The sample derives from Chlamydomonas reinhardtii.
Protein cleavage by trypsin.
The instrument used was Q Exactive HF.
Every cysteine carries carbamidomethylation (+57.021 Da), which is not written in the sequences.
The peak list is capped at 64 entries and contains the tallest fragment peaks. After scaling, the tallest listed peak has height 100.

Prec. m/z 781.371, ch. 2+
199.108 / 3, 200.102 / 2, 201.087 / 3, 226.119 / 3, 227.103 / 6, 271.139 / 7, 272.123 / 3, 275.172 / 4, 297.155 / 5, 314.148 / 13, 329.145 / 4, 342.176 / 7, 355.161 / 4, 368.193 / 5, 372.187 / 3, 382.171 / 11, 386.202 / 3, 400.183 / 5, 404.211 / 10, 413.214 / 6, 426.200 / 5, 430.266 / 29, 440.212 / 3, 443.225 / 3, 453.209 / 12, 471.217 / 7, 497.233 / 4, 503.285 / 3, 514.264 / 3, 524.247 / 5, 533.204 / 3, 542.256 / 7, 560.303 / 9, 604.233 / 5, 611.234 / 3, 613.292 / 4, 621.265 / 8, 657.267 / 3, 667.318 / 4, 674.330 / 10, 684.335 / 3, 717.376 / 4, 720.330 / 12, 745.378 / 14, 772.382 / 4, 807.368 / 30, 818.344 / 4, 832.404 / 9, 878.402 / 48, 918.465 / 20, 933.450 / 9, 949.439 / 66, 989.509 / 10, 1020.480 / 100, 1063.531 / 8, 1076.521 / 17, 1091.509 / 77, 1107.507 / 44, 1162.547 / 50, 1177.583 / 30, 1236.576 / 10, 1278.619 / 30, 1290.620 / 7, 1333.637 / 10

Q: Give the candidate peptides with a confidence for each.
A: EAAGAAAAAASCGVEAGK, 90%

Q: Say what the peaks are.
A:
| m/z | ion |
|---|---|
| 275.172 | y3 |
| 404.211 | y4 |
| 503.285 | y5 |
| 560.303 | y6 |
| 720.330 | y7 |
| 807.368 | y8 |
| 878.402 | y9 |
| 949.439 | y10 |
| 1020.480 | y11 |
| 1091.509 | y12 |
| 1162.547 | y13 |
| 1290.620 | y15 |
| 201.087 | b2 |
| 272.123 | b3 |
| 329.145 | b4 |
| 400.183 | b5 |
| 471.217 | b6 |
| 542.256 | b7 |
| 613.292 | b8 |
| 684.335 | b9 |
| 386.202 | y4-H2O |
| 382.171 | b5-H2O |
| 453.209 | b6-H2O |
| 524.247 | b7-H2O |
| 372.187 | a5 |
| 443.225 | a6 |
| 514.264 | a7 |
| 200.102 | int AAG |
| 271.139 | int AAGA |

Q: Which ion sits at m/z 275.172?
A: Identity of m/z 275.172: y3 - the last 3 residues (AGK), charge 1+.

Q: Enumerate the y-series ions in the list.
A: y3, y4, y5, y6, y7, y8, y9, y10, y11, y12, y13 and y15.

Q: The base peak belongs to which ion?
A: m/z 1020.480 represents y11, namely the last 11 residues (AAASCGVEAGK), charge 1+.